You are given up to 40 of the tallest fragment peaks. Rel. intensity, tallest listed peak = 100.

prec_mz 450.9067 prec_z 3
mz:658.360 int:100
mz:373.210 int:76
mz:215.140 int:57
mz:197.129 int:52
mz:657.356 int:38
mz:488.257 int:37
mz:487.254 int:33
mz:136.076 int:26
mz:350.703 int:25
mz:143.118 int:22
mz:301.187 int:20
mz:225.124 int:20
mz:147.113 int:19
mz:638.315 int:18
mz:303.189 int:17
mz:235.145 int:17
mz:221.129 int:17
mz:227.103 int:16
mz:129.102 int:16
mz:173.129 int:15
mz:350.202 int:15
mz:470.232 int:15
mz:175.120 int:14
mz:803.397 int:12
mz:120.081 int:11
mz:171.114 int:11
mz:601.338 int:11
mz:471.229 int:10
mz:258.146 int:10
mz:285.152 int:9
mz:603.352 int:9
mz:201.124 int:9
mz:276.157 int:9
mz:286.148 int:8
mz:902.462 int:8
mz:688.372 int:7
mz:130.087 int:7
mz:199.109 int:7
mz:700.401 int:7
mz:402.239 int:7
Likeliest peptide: TFSLVDKEQQR
Match confidence: 0.90
Modifications: none
Elemental formula: C58H95N17O20
Calculated monoisotopic mass: 1349.6939 Da
Precursor mass error: +3.2 ppm
Intensity explained: 9%
Bond coverage: 4 of 10
Source protein: Bile salt export pump (Abcb11, Q9QY30)
Protein positions: 782-792
Taxon: Mus musculus
Measured neutral mass: 1349.698 Da
Order not fixed by the main ion series: T1-L4, K7-Q10
Ions assigned:
mz:658.360 int:100 "n/a"
mz:373.210 int:76 "n/a"
mz:215.140 int:57 "n/a"
mz:197.129 int:52 "n/a"
mz:657.356 int:38 "n/a"
mz:488.257 int:37 "n/a"
mz:487.254 int:33 "n/a"
mz:136.076 int:26 "n/a"
mz:350.703 int:25 "n/a"
mz:143.118 int:22 "n/a"
mz:301.187 int:20 "n/a"
mz:225.124 int:20 "n/a"
mz:147.113 int:19 "n/a"
mz:638.315 int:18 "n/a"
mz:303.189 int:17 "n/a"
mz:235.145 int:17 "n/a"
mz:221.129 int:17 "a(2)"
mz:227.103 int:16 "n/a"
mz:129.102 int:16 "n/a"
mz:173.129 int:15 "n/a"
mz:350.202 int:15 "n/a"
mz:470.232 int:15 "n/a"
mz:175.120 int:14 "y(1)"
mz:803.397 int:12 "y(6)"
mz:120.081 int:11 "immonium F"
mz:171.114 int:11 "n/a"
mz:601.338 int:11 "n/a"
mz:471.229 int:10 "n/a"
mz:258.146 int:10 "n/a"
mz:285.152 int:9 "n/a"
mz:603.352 int:9 "n/a"
mz:201.124 int:9 "n/a"
mz:276.157 int:9 "n/a"
mz:286.148 int:8 "y(2)-NH3"
mz:902.462 int:8 "y(7)"
mz:688.372 int:7 "y(5)"
mz:130.087 int:7 "n/a"
mz:199.109 int:7 "n/a"
mz:700.401 int:7 "n/a"
mz:402.239 int:7 "n/a"

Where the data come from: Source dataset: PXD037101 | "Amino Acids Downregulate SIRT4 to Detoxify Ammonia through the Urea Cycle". This sample is of Mus musculus origin. Recorded for this sample: material: liver; extract: carbamyl-lysine peptide immunoenrichment. The proteins underwent trypsin digestion. The mass spectrometer used was Orbitrap Fusion Lumos, with HCD as the fragmentation method.